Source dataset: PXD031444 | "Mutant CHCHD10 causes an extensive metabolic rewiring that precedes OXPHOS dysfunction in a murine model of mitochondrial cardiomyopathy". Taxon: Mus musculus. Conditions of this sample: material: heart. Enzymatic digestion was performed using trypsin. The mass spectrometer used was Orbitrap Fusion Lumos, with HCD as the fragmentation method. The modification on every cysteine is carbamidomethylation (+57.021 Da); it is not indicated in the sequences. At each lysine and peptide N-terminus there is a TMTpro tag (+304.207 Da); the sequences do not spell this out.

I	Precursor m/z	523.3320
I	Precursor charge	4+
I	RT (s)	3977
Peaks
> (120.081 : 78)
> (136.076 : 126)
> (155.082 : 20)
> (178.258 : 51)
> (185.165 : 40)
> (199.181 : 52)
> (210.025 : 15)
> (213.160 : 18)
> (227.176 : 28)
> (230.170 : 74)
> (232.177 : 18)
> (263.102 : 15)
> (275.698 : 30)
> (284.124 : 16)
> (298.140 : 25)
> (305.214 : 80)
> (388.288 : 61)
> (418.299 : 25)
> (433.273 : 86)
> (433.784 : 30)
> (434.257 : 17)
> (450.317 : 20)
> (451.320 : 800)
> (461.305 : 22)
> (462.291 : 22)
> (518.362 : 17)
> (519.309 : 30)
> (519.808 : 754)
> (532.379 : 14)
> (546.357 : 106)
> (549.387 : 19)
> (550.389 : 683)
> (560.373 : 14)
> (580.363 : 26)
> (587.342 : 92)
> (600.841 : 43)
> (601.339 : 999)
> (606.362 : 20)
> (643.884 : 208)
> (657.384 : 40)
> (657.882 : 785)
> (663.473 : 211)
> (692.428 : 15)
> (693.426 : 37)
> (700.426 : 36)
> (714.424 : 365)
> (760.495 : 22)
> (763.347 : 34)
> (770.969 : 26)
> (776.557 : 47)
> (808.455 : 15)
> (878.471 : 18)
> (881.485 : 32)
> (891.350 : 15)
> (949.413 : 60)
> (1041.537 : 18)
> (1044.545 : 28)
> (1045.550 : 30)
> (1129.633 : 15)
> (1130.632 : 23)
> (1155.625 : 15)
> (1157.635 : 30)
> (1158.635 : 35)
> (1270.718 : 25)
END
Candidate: EKGDYILIVK - 99%
Modified residues: only the fixed ones
Formula: C79[13C]21H167N15[15N]6O25
Calculated monoisotopic mass: 2089.2969 Da
Mass error: +1.0 ppm
Share of listed intensity explained: 76%
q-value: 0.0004
Protein: Filamin-C (Flnc, Q8VHX6)
Taxon: Mus musculus
Observed mass: 2089.299 Da
Annotation: 451.320 y1 | 550.389 y2 | 275.698 y2 2+ | 663.473 y3 | 776.557 y4 | 434.257 b1 | 433.784 b2 2+ | 462.291 b3 2+ | 519.808 b4 2+ | 601.339 b5 2+ | 657.882 b6 2+ | 714.424 b7 2+ | 770.969 b8 2+ | 532.379 y2-H2O | 185.165 internal IV-CO | 199.181 internal IL-CO | 213.160 internal IV | 227.176 internal IL | 136.076 immonium Y | 305.214 intact tag